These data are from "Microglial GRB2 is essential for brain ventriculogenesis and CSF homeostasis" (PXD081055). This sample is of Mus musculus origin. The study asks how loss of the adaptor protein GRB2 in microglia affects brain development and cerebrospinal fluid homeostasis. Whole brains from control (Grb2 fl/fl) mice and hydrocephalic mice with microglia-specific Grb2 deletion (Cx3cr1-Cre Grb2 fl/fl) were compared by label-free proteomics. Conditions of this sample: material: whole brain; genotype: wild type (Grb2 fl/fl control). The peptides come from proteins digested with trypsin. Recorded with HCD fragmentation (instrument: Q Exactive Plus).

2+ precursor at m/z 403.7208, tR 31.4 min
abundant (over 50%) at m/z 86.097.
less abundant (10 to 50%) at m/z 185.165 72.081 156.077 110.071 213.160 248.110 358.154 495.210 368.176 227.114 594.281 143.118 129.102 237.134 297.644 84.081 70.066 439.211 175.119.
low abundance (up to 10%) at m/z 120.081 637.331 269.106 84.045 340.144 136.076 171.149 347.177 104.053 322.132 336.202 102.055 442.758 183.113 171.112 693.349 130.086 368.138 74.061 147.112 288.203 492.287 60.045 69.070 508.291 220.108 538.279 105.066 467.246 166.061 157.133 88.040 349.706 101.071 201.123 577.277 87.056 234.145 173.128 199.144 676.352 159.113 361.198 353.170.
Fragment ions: 156.077 y1; 227.114 y2; 358.154 y3; 495.210 y4; 248.110 y4 2+; 594.281 y5; 297.644 y5 2+; 693.349 y6; 347.177 y6 2+; 213.160 b2; 340.144 y3-H2O; 185.165 a2; 171.149 internal VV-CO; 199.144 internal VV; 237.134 internal VH; 269.106 internal HM; 336.202 internal VVH; 368.176 internal VHM; 439.211 internal VHMA; 467.246 internal VVHM; 72.081 imm V; 86.097 imm L/I; 104.053 imm M; 110.071 imm H
Leading candidate: IVVHMAH [0.99]
Mods: none; Chemical formula: C36H59N11O8S; Share of listed intensity explained: 70%; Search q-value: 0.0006; Source protein: Acetyl-CoA acetyltransferase, mitochondrial (Acat1, Q8QZT1); Position in protein: 391-397; Species: Mus musculus; Measured neutral mass: 805.427 Da